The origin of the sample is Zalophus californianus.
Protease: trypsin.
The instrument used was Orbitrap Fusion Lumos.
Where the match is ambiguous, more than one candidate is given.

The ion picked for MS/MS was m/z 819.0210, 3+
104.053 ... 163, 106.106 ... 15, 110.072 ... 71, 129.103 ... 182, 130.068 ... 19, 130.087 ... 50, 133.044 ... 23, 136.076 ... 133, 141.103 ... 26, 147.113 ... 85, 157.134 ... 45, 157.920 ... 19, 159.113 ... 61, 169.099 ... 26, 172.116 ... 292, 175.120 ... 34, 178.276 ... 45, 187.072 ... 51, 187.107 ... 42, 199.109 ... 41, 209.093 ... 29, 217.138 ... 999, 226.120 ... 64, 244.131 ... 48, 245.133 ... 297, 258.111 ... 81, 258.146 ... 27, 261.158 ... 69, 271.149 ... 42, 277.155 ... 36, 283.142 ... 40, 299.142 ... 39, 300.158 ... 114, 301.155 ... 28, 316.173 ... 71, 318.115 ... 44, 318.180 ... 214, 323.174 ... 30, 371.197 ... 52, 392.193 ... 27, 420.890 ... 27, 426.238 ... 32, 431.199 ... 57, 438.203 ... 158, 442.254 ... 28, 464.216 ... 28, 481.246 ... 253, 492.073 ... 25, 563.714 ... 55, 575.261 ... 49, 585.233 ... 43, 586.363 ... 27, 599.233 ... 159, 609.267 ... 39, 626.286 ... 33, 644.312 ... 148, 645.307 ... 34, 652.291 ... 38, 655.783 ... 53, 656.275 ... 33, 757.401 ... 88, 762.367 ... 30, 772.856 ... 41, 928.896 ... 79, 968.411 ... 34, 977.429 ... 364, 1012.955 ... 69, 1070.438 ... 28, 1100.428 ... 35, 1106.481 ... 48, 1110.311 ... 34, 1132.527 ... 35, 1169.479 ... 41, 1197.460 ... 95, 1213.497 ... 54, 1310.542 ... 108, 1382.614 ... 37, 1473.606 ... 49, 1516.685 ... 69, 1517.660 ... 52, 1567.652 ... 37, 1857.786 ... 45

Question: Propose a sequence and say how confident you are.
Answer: MLADAPPQDHSC[+57.0215]C[+57.0215]SGALYYGNK
How sure: very high
Alternatives: none close

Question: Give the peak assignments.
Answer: immonium M = 104.053; immonium H = 110.072; y1-H2O = 129.103; y1-NH3 = 130.087; immonium C(cam) = 133.044; immonium Y = 136.076; internal AP-CO = 141.103; y1 = 147.113; internal AP = 169.099; internal AD = 187.072; a2 = 217.138; internal PQ = 226.120; y2-NH3 = 244.131; b2 = 245.133; internal ADA = 258.111; y2 = 261.158; internal LY = 277.155; internal LAD = 300.158; y3-NH3 = 301.155; b3 = 316.173; y3 = 318.180; internal PPQ = 323.174; internal LADA = 371.197; b4 = 431.199; internal PPQD = 438.203; y4-NH3 = 464.216; y4 = 481.246; internal PPQDH = 575.261; y5 = 644.312; y6 = 757.401; y16²⁺ = 928.896; y17-H2O²⁺ = 968.411; y17²⁺ = 977.429; y18²⁺ = 1012.955; y19²⁺ = 1070.438; y10 = 1132.527

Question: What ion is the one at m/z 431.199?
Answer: The peak at m/z 431.199 is b4: the first 4 residues (MLAD), charge 1+.

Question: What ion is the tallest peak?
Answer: What appears at m/z 217.138 is a2, namely the first 2 residues (ML), charge 1+, minus CO.

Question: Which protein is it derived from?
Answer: Inter-alpha-trypsin inhibitor heavy chain H2 isoform X1 (ITIH2, A0A6J2CZC3), residues 639 to 660.

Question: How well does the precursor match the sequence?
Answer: The calculated m/z is 819.0207, so the error is +0.4 ppm.